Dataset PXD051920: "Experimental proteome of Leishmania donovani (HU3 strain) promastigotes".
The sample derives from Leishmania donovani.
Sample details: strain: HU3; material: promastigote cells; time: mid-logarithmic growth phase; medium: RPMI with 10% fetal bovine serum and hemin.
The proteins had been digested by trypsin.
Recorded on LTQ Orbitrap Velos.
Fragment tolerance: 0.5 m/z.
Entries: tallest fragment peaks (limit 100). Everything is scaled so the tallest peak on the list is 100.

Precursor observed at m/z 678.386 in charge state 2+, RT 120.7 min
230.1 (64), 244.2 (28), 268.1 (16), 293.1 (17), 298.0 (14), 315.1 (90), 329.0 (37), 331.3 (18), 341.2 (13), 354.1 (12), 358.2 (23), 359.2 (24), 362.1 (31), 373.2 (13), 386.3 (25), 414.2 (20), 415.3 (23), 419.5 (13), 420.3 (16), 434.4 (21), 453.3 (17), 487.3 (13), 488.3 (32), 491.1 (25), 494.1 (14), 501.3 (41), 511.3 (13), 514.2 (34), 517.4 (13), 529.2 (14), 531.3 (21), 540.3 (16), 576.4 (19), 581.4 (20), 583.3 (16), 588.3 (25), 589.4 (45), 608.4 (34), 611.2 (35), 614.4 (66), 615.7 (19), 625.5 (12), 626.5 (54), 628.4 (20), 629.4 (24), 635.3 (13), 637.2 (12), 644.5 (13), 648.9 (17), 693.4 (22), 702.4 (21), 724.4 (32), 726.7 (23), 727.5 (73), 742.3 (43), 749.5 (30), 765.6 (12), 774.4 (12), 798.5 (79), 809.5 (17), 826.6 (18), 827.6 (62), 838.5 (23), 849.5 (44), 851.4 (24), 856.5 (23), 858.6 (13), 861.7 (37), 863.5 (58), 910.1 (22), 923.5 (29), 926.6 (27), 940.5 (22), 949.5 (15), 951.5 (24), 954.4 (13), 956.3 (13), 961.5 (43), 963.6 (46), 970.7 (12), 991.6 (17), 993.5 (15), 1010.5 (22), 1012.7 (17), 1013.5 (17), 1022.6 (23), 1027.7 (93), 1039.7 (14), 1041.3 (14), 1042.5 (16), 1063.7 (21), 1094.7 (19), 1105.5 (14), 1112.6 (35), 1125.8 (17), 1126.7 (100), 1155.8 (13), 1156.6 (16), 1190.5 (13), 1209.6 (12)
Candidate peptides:
#1 TQVTQALLDAAPK - about even, 50%
#2 TQVTQAILDAAPK - about even, 50%
These differ only by I and L, which have the same mass.
Ion assignments (first sequence):
y11 1126.7
y10 1027.7
y3 315.1
y8 798.5
y7 727.5
y6 614.4
b2 230.1
b7 742.3
y5 501.3
b11 1112.6
y2 244.2
y9 926.6
y4 386.3
b6 629.4
b8-17 838.5
b11-18 1094.7
b5-18 540.3
b12 1209.6